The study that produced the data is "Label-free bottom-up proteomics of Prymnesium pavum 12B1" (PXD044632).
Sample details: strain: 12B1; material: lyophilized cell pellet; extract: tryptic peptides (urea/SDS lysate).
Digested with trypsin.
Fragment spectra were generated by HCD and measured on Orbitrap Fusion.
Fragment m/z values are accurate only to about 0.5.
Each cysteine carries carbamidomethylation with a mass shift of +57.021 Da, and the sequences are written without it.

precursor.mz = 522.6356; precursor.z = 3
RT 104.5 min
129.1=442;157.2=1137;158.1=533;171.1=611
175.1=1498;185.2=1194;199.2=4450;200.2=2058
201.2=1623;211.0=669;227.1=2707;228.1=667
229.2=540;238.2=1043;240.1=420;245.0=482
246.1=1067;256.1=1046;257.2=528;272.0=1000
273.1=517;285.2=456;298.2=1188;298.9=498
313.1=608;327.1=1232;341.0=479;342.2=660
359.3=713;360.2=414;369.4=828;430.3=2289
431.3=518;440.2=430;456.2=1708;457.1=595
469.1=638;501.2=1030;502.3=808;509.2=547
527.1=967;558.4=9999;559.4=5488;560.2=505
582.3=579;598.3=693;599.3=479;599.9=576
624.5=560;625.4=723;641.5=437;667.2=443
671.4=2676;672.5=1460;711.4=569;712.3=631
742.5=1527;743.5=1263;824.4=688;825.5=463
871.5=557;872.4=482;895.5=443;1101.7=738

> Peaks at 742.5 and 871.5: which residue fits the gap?
gap=129.0; residue=glutamate (E); residue mass=129.0

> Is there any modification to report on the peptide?
No modifications to list.

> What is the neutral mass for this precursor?
1564.885 Da, calculated as (m/z − 1.00728) × 3.

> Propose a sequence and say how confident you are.
LIAAPSAAEALGAALAR - 99%

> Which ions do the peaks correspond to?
[(157.2, "y1-H2O"), (175.1, "y1"), (185.2, "b4++"), (199.2, "a2"), (227.1, "b2"), (246.1, "y2"), (298.2, "b3"), (342.2, "y3-NH3"), (359.3, "y3"), (430.3, "y4"), (431.3, "y4 13C"), (501.2, "y5"), (558.4, "y6"), (624.5, "b7"), (671.4, "y7"), (672.5, "y7 13C"), (742.5, "y8"), (824.4, "b9"), (825.5, "b9 13C"), (871.5, "y9"), (895.5, "b10")]

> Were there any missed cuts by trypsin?
Zero.